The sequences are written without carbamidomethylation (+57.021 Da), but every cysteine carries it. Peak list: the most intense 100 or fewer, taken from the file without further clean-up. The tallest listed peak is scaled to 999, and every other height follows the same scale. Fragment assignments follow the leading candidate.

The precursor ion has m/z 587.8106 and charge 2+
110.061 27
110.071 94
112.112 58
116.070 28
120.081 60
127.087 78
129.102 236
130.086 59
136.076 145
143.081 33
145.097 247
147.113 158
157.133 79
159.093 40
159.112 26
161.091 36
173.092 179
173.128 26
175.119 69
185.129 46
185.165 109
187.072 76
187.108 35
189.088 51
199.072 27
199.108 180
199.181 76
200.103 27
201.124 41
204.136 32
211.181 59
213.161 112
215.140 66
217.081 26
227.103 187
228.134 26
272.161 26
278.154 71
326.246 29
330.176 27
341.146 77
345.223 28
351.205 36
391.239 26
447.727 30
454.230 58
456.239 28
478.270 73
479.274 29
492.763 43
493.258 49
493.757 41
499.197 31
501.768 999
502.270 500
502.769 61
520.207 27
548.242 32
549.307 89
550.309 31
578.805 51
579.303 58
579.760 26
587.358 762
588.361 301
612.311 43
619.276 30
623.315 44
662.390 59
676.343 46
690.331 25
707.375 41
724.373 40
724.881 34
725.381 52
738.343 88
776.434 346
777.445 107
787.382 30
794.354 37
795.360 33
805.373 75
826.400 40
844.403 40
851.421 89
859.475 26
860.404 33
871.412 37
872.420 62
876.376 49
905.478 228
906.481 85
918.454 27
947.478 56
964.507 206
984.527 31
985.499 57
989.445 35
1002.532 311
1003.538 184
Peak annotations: 147.113: y1 +K, 278.154: y2 +M, 391.239: y3 +L, 478.270: y4 +S, 549.307: y5 +A, 662.390: y6 +L, 776.434: y7 +N, 905.478: y8 +E, 1002.532: y9 +P, 501.768: y9^2, 173.092: b2 +AT, 129.102: y1-H2O, 130.086: y1-NH3, 984.527: y9-H2O, 985.499: y9-NH3, 492.763: y9-H2O^2, 493.258: y9-NH3^2, 145.097: a2, 578.805: prec-H2O^2, 579.303: prec-NH3^2, 157.133: internal-LA-CO, 173.128: internal-SL-CO, 185.129: internal-LA, 199.108: internal-TP, 201.124: internal-SL, 227.103: internal-PE, 228.134: internal-NL, 272.161: internal-LAS, 341.146: internal-PEN, 454.230: internal-PENL, 479.274: y4 iso1, 493.757: y9-NH3^2 iso1, 502.270: y9^2 iso1, 502.769: y9^2 iso2, 550.309: y5 iso1, 906.481: y8 iso1, 1003.538: y9 iso1
Rank 1: ATPENLASLMK (prob. 99%)
Mods: none; Calculated mass: 1173.6064 Da; Error: +0.2 ppm; Cleavages seen: 9 of 10; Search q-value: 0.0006; Species: Homo sapiens; Neutral mass: 1173.607 Da

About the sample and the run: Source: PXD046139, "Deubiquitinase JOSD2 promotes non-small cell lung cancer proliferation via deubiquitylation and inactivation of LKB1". The sample was taken from Homo sapiens. The sample: material: cell lysate affinity pull-down. Digestion: trypsin. How were the spectra acquired? On Q Exactive Plus, using HCD.